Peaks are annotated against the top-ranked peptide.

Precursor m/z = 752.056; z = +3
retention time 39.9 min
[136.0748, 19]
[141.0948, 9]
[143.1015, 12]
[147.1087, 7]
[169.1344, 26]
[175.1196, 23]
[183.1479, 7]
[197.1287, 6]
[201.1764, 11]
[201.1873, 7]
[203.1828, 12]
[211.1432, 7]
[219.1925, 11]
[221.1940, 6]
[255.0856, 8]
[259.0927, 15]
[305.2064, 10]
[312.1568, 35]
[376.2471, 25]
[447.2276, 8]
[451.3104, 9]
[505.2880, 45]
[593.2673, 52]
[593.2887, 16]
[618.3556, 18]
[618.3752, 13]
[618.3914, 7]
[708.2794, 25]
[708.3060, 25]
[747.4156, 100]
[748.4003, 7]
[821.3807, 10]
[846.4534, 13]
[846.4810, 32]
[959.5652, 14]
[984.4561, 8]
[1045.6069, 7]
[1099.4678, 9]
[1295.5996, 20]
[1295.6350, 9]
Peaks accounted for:
136.0748 imm(Y)
169.1344 int PV-CO
175.1196 y1
183.1479 int IP-CO
197.1287 int PV
211.1432 int IP
312.1568 int PVD
376.2471 b1
505.2880 b2
593.2673 y5
618.3752 b3
708.3060 y6
747.4156 b4
821.3807 y7
846.4810 b5
959.5652 b6
984.4561 y8
1099.4678 y9
1295.5996 y11
Peptide: (+304.21)-AEIEVIPVDYIN(+0.98)TAMDR - 99%
Mods: an iTRAQ 8-plex tag on the N-terminus and deamidation on N12 | Molecular formula: C92[13C]7H160N23[15N]O33S | Explained intensity: 68% | Measured neutral mass: 2253.146 Da

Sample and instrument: The biological material was derived from Arachis hypogaea. Experimental condition: run type: fraction series; material: shell; extract: high-pH reversed-phase peptide fraction; itraq channels: mixed treatment conditions. The proteins underwent trypsin digestion. Analysis was carried out on TripleTOF 5600.